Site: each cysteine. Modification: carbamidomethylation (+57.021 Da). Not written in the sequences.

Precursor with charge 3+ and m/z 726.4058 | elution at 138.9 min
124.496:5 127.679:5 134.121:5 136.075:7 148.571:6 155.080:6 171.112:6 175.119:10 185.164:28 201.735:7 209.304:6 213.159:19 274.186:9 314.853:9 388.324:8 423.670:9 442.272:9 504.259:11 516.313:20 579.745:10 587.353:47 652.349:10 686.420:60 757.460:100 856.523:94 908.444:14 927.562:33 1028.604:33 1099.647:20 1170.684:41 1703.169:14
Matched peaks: y1+ +R (175.119), y2+ +V (274.186), y4+ +EL (516.313), y5+ +A (587.353), y6+ +V (686.420), y7+ +A (757.460), y8+ +V (856.523), y9+ +A (927.562), y10+ +T (1028.604), y11+ +A (1099.647), y12+ +A (1170.684), b2+ +VL (213.159), b5+ +SAA (442.272), b9+ (908.444), a2+ (185.164), internal VA (171.112), imm(Y) (136.075)
First choice: VLSAAAMTYVAATAVAVAELVR [high]
Modifications: none
Monoisotopic mass: 2176.1926 Da
Precursor mass error: +1.4 ppm
Matched intensity: 83%
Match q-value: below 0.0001
Observed mass: 2176.196 Da

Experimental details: Organism(s): Staphylococcus aureus. Proteins were digested with trypsin. These spectra were measured on Orbitrap Fusion Lumos.